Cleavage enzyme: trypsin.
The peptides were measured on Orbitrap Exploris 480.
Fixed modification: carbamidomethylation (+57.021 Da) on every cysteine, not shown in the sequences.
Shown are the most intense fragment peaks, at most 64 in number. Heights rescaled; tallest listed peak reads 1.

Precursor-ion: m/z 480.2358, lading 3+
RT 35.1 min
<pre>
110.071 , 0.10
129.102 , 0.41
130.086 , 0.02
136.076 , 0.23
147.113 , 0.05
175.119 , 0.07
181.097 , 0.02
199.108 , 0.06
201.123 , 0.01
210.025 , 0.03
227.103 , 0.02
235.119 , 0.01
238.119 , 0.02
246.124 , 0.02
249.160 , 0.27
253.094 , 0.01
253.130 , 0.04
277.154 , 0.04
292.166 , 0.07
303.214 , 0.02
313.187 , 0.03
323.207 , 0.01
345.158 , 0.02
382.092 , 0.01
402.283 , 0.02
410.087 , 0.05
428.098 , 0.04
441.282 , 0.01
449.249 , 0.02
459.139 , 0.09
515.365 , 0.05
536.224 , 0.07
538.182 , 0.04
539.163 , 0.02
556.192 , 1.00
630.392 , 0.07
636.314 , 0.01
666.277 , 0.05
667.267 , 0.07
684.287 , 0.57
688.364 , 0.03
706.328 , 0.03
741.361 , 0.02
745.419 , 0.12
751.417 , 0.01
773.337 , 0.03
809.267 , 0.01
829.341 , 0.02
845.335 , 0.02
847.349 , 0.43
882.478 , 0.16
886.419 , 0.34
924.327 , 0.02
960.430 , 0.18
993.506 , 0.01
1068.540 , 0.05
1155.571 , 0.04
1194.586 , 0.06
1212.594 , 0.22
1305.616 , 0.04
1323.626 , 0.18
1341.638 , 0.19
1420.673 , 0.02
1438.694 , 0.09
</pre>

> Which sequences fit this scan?
PEGSGEHDDLVKR
Match probability: 99%
Could also be: n/a

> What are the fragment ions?
y1 = 175.119 | y2 = 303.214 | y3 = 402.283 | y4 = 515.365 | y5 = 630.392 | y6 = 745.419 | y7 = 882.478 | y9 = 1068.540 | y10 = 1155.571 | y11 = 1212.594 | y12 = 1341.638 | b2 = 227.103 | b9 = 924.327 | y8-H2O = 993.506 | y11-H2O = 1194.586 | y12-H2O = 1323.626 | a2 = 199.108 | prec = 1438.694 | Imm-H = 110.071

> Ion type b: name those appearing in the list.
b2 and b9.

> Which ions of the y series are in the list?
y1, y2, y3, y4, y5, y6, y7, y9, y10, y11 and y12.